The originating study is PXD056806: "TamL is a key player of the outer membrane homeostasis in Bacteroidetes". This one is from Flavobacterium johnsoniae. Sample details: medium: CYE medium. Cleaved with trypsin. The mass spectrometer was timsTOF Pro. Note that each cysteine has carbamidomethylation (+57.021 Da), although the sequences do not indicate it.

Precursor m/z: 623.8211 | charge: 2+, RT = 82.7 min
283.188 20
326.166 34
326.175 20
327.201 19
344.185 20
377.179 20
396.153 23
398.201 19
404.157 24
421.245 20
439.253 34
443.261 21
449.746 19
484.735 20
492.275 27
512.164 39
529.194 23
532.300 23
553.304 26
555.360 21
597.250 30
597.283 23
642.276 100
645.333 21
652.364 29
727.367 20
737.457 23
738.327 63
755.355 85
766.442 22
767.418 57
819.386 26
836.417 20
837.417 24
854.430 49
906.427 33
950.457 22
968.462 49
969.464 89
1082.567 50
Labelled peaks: 492.28 is y4; 529.19 is b5; 642.28 is b6; 755.36 is b7; 854.43 is b8; 968.46 is b9; 396.15 is b4-H2O; 512.16 is b5-NH3; 738.33 is b7-NH3; 836.42 is b8-H2O; 950.46 is b9-H2O; 727.37 is a7; 327.20 is internal-LVN; 439.25 is internal-PDLL; 652.36 is internal-PDLLVN
First choice: SDNPDLLVNIF
ID confidence: high
Theoretical neutral mass: 1245.6241 Da
Matched intensity: 46%
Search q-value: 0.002
Termini: one end was not made by the enzyme